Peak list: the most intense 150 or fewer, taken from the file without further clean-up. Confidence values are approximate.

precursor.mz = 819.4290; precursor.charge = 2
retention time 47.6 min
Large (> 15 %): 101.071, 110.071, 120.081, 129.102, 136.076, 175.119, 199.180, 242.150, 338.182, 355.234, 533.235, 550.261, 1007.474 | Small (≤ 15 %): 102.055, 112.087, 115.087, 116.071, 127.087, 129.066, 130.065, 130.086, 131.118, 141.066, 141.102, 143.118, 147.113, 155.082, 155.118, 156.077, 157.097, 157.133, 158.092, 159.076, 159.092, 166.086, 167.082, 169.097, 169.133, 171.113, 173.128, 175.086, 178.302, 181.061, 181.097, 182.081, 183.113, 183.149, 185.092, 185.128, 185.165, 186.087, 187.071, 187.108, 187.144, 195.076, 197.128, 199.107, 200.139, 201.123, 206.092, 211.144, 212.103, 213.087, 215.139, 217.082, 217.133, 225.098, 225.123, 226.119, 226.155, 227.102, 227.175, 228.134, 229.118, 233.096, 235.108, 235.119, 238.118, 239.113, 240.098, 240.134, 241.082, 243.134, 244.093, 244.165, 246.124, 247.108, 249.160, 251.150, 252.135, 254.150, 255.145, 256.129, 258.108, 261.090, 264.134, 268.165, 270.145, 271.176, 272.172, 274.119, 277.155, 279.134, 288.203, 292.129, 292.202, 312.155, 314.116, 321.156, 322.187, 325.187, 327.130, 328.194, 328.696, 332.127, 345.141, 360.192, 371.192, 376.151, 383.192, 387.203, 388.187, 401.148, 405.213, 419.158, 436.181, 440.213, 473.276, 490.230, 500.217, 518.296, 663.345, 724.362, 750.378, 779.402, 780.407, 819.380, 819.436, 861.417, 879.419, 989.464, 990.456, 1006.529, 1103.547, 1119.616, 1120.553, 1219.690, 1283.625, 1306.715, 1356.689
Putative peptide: LLQYIQESIPDYR
Reliability: confident
Formula: C75H116N18O23 | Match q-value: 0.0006 | Taxon: Scylla paramamosain | Measured neutral mass: 1636.843 Da | Termini: one end was not made by the enzyme
Fragment ions:
175.12,y1
338.18,y2
550.26,y4
663.35,y5
750.38,y6
879.42,y7
440.21,y7++
1007.47,y8
1120.55,y9
1283.63,y10
227.18,b2
355.23,b3
518.30,b4
158.09,y1-NH3
321.16,y2-NH3
436.18,y3-NH3
533.24,y4-NH3
861.42,y7-H2O
989.46,y8-H2O
990.46,y8-NH3
199.18,a2
173.13,int. SI-CO
183.11,int. SI-H2O
183.15,int. IP-CO
185.09,int. PD-CO
201.12,int. SI
211.14,int. IP
213.09,int. PD
217.08,int. ES
240.10,int. QE-H2O
242.15,int. LQ
249.16,int. YI-CO
258.11,int. QE
264.13,int. QY-CO
277.16,int. YI
292.13,int. QY
327.13,int. QES-H2O
345.14,int. QES
371.19,int. IQE
376.15,int. PDY
405.21,int. LQY
101.07,imm(Q)
102.06,imm(E)
112.09,imm(R-NH3)
136.08,imm(Y)

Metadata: Taxon: Scylla paramamosain. Proteins were proteolysed with trypsin. Recorded with HCD fragmentation (instrument: Orbitrap Fusion Lumos).